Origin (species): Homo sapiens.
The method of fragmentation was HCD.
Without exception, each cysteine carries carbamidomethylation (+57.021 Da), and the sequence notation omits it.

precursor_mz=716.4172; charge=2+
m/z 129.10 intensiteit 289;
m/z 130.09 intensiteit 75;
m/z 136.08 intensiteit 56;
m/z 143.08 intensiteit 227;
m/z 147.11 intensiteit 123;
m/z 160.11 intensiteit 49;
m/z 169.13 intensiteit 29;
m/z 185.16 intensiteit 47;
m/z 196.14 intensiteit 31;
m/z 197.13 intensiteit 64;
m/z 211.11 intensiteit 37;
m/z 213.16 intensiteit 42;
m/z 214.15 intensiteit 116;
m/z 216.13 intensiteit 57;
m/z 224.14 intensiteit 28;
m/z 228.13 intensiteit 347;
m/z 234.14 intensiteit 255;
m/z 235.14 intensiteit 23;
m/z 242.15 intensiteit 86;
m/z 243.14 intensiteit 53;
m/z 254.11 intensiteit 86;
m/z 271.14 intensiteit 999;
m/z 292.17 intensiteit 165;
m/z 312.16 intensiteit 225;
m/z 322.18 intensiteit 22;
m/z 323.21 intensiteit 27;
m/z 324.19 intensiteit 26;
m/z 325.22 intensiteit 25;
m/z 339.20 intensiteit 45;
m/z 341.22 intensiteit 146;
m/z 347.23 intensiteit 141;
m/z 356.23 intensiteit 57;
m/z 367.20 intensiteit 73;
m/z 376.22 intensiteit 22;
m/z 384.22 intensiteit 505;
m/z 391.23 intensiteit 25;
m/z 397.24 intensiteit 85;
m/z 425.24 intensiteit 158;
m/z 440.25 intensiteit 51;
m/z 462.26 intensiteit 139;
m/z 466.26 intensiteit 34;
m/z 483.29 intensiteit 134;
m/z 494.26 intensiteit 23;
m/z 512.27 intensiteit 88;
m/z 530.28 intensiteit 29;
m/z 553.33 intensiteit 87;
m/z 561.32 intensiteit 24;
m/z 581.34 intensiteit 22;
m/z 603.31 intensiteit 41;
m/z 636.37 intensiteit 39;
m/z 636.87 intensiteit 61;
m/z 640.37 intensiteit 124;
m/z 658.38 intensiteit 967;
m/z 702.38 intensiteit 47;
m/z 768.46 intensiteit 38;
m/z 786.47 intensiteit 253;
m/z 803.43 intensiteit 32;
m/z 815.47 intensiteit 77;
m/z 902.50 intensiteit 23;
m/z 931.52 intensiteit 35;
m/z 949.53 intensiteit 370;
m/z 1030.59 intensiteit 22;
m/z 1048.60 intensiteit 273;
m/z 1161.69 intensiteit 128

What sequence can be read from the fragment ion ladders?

With m/z 716.4172 and charge 2+, the precursor has a neutral mass of 1430.820 Da.

y series from the C-terminal end, starting value H2O + H+ (19.018):
y1 147.11: +128.09 = K
y2 234.14: +87.03 = S
y3 347.23: +113.09 = L/I
y4 462.26: +115.03 = D
y5 561.32: +99.06 = V
y6 658.38: +97.06 = P
y7 786.47: +128.09 = K
y8 949.53: +163.06 = Y
y9 1048.60: +99.07 = V
y10 1161.69: +113.09 = L/I
Remainder from the last y ion to MH+: 270.14 = a gap consistent with N + R

For the b series, read from the N-terminus and start from a proton (1.007):
b 143.08: +142.07 = a gap consistent with A + A
b 271.14: +128.06 = Q
b 384.22: +113.08 = L/I
b 483.29: +99.07 = V

Reading, N- to C-terminus: <gap 142.07>QLVYKPVDLSK (unresolved stretches are given as masses). I and L are not distinguished.

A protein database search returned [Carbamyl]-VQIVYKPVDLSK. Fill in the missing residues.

Gap 142.07 -> [Carbamyl]-V (142.074)
The peptide's calculated mass is 1430.813 Da.

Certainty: almost certain, 99%
Annotation:
147.11  y1
234.14  y2
347.23  y3
462.26  y4
561.32  y5
658.38  y6
786.47  y7
949.53  y8
1048.60  y9
1161.69  y10
143.08  b1
271.14  b2
384.22  b3
483.29  b4
129.10  y1-H2O
130.09  y1-NH3
216.13  y2-H2O
640.37  y6-H2O
768.46  y7-H2O
931.52  y8-H2O
1030.59  y9-H2O
636.37  y11-H2O++
636.87  y11-NH3++
254.11  b2-NH3
367.20  b3-NH3
466.26  b4-NH3
243.14  a2
356.23  a3
169.13  internal PV-CO
185.16  internal IV-CO
197.13  internal PV
213.16  internal IV
214.15  internal QI-CO
242.15  internal QI
292.17  internal YK
312.16  internal PVD
325.22  internal KPV
341.22  internal QIV
376.22  internal IVY
391.23  internal VYK
425.24  internal PVDL
440.25  internal KPVD
512.27  internal PVDLS
136.08  Imm-Y